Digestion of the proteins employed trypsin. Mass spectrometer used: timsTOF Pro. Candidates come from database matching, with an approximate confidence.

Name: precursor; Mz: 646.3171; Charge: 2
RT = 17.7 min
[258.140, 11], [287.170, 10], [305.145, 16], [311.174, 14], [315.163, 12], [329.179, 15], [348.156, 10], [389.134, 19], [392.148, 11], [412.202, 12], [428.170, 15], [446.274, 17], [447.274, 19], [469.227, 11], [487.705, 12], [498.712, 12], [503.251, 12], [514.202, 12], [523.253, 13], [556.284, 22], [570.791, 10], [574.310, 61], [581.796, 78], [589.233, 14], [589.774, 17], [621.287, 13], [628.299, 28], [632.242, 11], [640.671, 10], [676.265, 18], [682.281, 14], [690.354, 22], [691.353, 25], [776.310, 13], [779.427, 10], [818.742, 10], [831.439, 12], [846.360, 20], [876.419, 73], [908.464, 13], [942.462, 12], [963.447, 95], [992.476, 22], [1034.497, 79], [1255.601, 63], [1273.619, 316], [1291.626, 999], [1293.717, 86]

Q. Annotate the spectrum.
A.
- 258.14: b2
- 311.17: b3-H2O
- 329.18: b3
- 446.27: y3
- 581.80: y9^2+
- 690.35: y5
- 846.36: b7
- 876.42: y6
- 963.45: y7
- 1034.50: y8
- 1291.63: p

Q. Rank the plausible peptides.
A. EKASWDEWLK
Reliability: 99%

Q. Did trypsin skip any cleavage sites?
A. The peptide has 1, after K2.

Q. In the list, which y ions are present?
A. y3, y5, y6, y7, y8 and y9.